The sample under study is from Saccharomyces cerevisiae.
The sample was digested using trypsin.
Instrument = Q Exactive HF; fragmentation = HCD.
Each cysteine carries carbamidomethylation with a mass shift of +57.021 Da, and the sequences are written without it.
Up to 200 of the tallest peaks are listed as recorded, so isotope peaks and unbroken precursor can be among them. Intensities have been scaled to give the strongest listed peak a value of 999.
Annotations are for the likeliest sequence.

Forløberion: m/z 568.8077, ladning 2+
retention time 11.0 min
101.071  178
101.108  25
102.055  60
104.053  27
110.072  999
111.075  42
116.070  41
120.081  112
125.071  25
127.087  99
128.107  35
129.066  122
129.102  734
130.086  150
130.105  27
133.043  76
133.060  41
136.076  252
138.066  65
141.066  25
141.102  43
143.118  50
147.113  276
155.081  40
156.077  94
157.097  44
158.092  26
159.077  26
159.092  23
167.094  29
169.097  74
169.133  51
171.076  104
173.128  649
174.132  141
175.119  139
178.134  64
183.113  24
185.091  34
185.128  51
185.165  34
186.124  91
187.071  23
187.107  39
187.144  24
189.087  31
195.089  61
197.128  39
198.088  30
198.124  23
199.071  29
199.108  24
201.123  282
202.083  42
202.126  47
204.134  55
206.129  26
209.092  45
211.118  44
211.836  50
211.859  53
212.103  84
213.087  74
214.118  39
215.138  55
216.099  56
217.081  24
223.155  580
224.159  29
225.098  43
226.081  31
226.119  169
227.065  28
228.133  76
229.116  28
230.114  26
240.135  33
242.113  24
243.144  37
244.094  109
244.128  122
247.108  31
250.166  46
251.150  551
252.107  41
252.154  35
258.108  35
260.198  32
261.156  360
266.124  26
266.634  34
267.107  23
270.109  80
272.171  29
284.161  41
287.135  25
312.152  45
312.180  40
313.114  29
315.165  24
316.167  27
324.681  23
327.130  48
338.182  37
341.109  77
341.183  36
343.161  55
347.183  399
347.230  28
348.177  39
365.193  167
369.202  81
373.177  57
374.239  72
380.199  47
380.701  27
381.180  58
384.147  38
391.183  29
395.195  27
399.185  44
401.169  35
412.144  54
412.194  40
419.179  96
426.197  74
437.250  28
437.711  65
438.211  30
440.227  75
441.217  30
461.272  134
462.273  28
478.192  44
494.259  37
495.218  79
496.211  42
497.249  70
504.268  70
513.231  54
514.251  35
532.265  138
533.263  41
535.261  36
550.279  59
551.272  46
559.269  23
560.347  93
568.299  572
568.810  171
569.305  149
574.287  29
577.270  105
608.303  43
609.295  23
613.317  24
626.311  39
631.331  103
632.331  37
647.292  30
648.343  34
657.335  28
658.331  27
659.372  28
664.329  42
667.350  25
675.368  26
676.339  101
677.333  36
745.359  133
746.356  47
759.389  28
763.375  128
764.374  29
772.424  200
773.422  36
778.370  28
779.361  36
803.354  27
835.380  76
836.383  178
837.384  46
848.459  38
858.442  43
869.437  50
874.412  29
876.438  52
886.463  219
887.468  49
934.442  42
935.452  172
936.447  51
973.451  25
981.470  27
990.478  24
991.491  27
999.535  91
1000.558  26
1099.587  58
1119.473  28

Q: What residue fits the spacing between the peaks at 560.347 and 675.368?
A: Delta = 115.021; match: aspartate (D) (residue mass 115.027).

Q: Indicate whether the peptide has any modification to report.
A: The answer is no.

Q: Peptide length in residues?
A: Its length is 10 residues.

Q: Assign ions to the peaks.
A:
y1 147.113
y2 261.156
y3 374.239
y4 461.272
y5 560.347
y6 675.368
y6²⁺ 338.182
y7 772.424
y8 886.463
y9 999.535
b2 251.150
b3 365.193
b5 577.270
b6 676.339
b7 763.375
y1-H2O 129.102
y1-NH3 130.086
y2-H2O 243.144
y2-NH3 244.128
y8-NH3 869.437
b3-H2O 347.183
b5-H2O 559.269
b7-H2O 745.359
b8-H2O 858.442
a2 223.155
a6 648.343
p²⁺ 568.810
VS-H2O internal 169.097
SI-CO internal 173.128
SI-H2O internal 183.113
PD-CO internal 185.091
VS internal 187.107
SI internal 201.123
NP internal 212.103
PD internal 213.087
LN internal 228.133
SIN internal 315.165
NPD internal 327.130
PDVS internal 399.185
NPDV internal 426.197
PDVSIN internal 626.311
imm. K 101.108
imm. H 110.072
imm. H M+1 111.075
y1-H2O M+1 130.105
SI-CO internal M+1 174.132
SI internal M+1 202.126
a2 M+1 224.159
b2 M+1 252.154
y4 M+1 462.273
b7-H2O M+1 746.356
b7 M+1 764.374
y7 M+1 773.422
y8 M+1 887.468

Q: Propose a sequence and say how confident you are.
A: HLNPDVSINK
Confidence: 99%

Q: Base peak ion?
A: That's imm. H at m/z 110.072, in other words the immonium ion of histidine.

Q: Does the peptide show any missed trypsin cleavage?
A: None present.

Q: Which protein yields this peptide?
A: Vacuolar protein sorting-associated protein 35 (VPS35, P34110), residues 269 to 278.